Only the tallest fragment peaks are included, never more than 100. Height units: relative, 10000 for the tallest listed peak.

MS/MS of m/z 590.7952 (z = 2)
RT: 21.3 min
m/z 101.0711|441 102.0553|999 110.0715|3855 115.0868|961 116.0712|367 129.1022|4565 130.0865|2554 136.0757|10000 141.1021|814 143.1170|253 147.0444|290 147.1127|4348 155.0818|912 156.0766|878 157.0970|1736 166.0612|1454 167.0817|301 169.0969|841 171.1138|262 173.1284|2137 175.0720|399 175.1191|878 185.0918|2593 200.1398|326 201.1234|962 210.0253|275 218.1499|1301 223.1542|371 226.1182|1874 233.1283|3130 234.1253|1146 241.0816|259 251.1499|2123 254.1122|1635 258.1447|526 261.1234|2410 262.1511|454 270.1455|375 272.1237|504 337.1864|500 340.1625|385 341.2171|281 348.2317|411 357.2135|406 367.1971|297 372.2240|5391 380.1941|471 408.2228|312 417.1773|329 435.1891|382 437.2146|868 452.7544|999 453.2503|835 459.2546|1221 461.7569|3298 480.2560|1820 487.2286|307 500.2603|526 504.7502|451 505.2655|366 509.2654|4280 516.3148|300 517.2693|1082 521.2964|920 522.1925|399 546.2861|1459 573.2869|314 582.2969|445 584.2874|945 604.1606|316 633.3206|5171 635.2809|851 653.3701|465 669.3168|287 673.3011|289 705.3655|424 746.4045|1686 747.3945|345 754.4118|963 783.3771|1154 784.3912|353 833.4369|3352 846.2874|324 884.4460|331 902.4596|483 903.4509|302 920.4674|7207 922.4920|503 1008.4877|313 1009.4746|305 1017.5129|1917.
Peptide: YPSSISSSPQK [almost certain]
Calculated mass: 1179.5772 Da
Bonds covered: 9 of 10
Residues whose order the peaks leave open: P9-Q10
Ion assignments: 101.0711 -> imm Q, 129.1022 -> y1-H2O+, 130.0865 -> y1-NH3+, 136.0757 -> imm Y, 147.1127 -> y1+, 157.0970 -> int(PS-CO), 167.0817 -> int(PS-H2O), 173.1284 -> int(SI-CO), 175.0720 -> int(SS), 185.0918 -> int(PS), 201.1234 -> int(SI), 226.1182 -> int(PQ), 233.1283 -> a2+, 254.1122 -> int(PSS-H2O), 258.1447 -> y2-NH3+, 261.1234 -> b2+, 272.1237 -> int(PSS), 372.2240 -> y3+, 417.1773 -> b4-H2O+, 435.1891 -> b4+, 459.2546 -> y4+, 500.2603 -> y10-H2O++, 509.2654 -> y10++, 546.2861 -> y5+, 633.3206 -> y6+, 746.4045 -> y7+, 833.4369 -> y8+, 902.4596 -> y9-H2O+, 920.4674 -> y9+, 1017.5129 -> y10+

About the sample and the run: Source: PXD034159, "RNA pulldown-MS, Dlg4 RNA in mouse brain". The analysed material came from Mus musculus. Conditions of this sample: material: brain lysate; extract: RNA pulldown eluate (biotin elution). Proteins were digested with trypsin. The peptides were measured on Q Exactive HF.